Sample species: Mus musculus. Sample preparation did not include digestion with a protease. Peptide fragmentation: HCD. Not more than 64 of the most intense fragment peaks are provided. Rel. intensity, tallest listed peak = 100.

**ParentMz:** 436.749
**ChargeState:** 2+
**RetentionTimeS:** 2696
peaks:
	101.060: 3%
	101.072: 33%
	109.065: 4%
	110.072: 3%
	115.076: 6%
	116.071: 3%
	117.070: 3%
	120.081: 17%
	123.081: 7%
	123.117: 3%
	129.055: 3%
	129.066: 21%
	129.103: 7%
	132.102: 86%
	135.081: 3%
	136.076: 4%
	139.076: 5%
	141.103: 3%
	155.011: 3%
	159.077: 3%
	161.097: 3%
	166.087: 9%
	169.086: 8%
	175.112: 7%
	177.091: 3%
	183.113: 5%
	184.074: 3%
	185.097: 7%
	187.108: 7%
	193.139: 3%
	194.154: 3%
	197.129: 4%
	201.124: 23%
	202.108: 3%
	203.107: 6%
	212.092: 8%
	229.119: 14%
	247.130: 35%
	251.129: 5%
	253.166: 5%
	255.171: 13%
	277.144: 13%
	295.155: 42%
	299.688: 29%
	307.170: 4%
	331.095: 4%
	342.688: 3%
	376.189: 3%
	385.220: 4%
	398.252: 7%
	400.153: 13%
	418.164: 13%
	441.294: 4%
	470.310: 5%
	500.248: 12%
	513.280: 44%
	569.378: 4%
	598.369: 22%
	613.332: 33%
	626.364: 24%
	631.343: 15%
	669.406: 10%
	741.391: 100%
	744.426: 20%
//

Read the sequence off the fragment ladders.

The neutral mass of the precursor (m/z 436.749, 2+) is 871.483 Da.

Reading from the C-terminal end, the y series starts at water plus a proton (19.018):
y1 132.102: +113.084 = L/I
y2 247.130: +115.028 = D
y(n) 631.343: +384.213 = residues not identified by this step
y(n) 744.426: +113.083 = L/I
From the final y ion to the full peptide (MH+): 128.06 = possibly Q, or A + G

Beginning at a proton (1.007), read the b ions from the N-terminus:
b(n) 129.066: +128.059 = possibly Q, or A + G
b(n) 398.252: +269.186 = possibly L/I + R
b(n) 513.280: +115.028 = D
b(n) 626.364: +113.084 = L/I
b(n) 741.391: +115.027 = D
Last b ion to whole peptide (MH+, less water): 113.09 = L/I

Across the two ladders, b 398.252 to the complement of y 631.343: 156.10 = R

Putting the steps together: <gap 128.059>LRDLDL. This is not a full sequence. Each L may be isoleucine.

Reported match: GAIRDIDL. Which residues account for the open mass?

GA weighs 128.059, for the gap of 128.059.
Its calculated mass is 871.476 Da, and the precursor gives 871.483.

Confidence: near certain, 99%
Identified fragments: 101.072 -> a2; 129.066 -> b2; 132.102 -> y1; 229.119 -> y2-H2O; 247.130 -> y2; 307.170 -> y5-H2O++; 385.220 -> IRD internal; 398.252 -> b4; 500.248 -> RDID internal; 513.280 -> b5; 598.369 -> a6; 613.332 -> y5-H2O; 626.364 -> b6; 631.343 -> y5; 741.391 -> b7; 744.426 -> y6